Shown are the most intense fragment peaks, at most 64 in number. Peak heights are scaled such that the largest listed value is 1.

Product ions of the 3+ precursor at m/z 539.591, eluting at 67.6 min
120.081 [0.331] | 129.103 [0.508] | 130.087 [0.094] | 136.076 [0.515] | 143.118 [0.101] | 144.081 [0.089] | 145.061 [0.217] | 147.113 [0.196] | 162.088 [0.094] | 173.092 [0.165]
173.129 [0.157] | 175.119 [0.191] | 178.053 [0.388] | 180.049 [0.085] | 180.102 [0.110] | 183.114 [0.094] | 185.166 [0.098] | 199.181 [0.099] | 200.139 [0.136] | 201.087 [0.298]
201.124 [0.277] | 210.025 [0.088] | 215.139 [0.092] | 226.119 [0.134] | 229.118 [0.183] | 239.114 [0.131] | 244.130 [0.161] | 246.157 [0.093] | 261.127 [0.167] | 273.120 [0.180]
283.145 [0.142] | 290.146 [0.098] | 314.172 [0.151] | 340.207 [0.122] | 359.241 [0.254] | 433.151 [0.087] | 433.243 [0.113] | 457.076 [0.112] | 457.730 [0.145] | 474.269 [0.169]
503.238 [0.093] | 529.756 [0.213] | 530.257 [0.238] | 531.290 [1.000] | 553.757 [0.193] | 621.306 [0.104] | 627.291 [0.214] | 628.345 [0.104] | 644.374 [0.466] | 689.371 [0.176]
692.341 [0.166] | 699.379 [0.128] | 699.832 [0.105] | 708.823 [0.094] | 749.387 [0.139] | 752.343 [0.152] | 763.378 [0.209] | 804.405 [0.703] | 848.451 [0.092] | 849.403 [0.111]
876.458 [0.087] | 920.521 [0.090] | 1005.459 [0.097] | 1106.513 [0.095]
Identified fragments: y1+ +R 175.12; y8+ 1005.46; y8++ 503.24; y9+ +T 1106.51; y9++ 553.76; y10++ +F 627.29; y11++ +Y 708.82; y12++ +S 752.34; b2+ +LS 201.12; y11-H2O++ 699.83; b2-H2O+ 183.11; a2+ 173.13; imm F 120.08; imm Y 136.08
Top candidate: LSYFTNTNDEKER
Confidence: 0.99
Could also be: none
Modifications: none
Explained intensity: 22%
Bonds covered: 6 of 12
Organism: Saccharomyces cerevisiae
Precursor neutral mass: 1615.751 Da
Residues whose order the peaks leave open: N6-E12

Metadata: Taxon: Saccharomyces cerevisiae. Digestion of the proteins employed trypsin. MS2 spectra: HCD, acquired on Q Exactive.